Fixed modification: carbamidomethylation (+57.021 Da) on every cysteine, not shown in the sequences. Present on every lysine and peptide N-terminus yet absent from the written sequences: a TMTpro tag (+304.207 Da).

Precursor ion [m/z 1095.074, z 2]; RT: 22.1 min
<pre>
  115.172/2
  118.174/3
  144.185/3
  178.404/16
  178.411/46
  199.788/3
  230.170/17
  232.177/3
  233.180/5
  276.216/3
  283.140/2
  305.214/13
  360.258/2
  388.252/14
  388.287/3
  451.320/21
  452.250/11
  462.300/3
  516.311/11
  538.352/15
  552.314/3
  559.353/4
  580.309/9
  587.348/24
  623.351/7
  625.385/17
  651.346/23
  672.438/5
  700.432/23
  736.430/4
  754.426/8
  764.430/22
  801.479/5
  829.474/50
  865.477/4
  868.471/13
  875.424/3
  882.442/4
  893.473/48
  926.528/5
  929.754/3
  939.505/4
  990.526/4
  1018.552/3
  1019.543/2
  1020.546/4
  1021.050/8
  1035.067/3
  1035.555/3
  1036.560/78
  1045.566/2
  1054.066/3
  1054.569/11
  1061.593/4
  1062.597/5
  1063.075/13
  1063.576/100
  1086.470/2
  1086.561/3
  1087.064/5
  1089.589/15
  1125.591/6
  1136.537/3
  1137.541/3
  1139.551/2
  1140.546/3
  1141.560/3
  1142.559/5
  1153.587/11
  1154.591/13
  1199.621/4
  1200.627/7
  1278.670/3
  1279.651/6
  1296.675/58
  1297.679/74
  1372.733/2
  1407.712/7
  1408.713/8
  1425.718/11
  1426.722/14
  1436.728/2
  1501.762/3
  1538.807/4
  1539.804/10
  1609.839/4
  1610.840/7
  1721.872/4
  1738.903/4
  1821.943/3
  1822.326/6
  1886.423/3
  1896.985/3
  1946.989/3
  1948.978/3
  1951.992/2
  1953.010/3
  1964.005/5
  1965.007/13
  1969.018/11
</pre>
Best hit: M(ox)QALEPYPANESSK
Chance of being right: 0.99
Modifications: oxidation on M1
Chemical formula: C83[13C]14H155N19[15N]4O31S
Theoretical neutral mass: 2188.1331 Da
Share of listed intensity explained: 63%
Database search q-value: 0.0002
Protein: mRNA cap guanine-N(7) methyltransferase (RNMT, O43148)
Precursor neutral mass: 2188.133 Da
Order not shown by the fragments: none
Peak assignments: [(1036.560, "y7"), (1297.679, "y9 13C"), (1296.675, "y9"), (829.474, "b5-CH4SO"), (893.473, "b5"), (587.348, "b3-CH4SO"), (700.432, "b4-CH4SO"), (651.346, "b3"), (764.430, "b4"), (451.320, "y1"), (625.385, "y3"), (538.352, "y2"), (1089.589, "b7-CH4SO"), (1426.722, "y10 13C"), (1063.075, "parent-CH4SO++"), (1154.591, "b7 13C"), (868.471, "y5"), (305.214, "tag ion"), (516.311, "b2-CH4SO"), (1425.718, "y10"), (1153.587, "b7"), (452.250, "b1"), (580.309, "b2"), (754.426, "y4"), (1408.713, "y10-H2O 13C"), (623.351, "a3"), (1407.712, "y10-H2O"), (1610.840, "y12 13C"), (1279.651, "y9-NH3"), (1125.591, "a7"), (1087.064, "parent-NH3++ 13C"), (926.528, "b6-CH4SO"), (1199.621, "y8"), (990.526, "b6"), (865.477, "a5"), (1609.839, "y12"), (939.505, "y6"), (736.430, "a4"), (1538.807, "y11"), (1278.670, "y9-H2O"), (1086.561, "parent-NH3++"), (1018.552, "y7-H2O"), (552.314, "a2"), (283.140, "int PAN"), (1019.543, "y7-NH3")]

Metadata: Species: Homo sapiens. Sample conditions: strain: HCT116; material: cell lysate; extract: soluble fraction after 48-58 °C heat gradient; multiplexed treatments: water control, O-acetyl-ADP-ribose, ADP-ribose, nicotinamide, NAD, AMP (1 mM each). Protein digestion was performed with trypsin. The mass spectrometer used was Orbitrap Fusion Lumos, with HCD as the fragmentation method.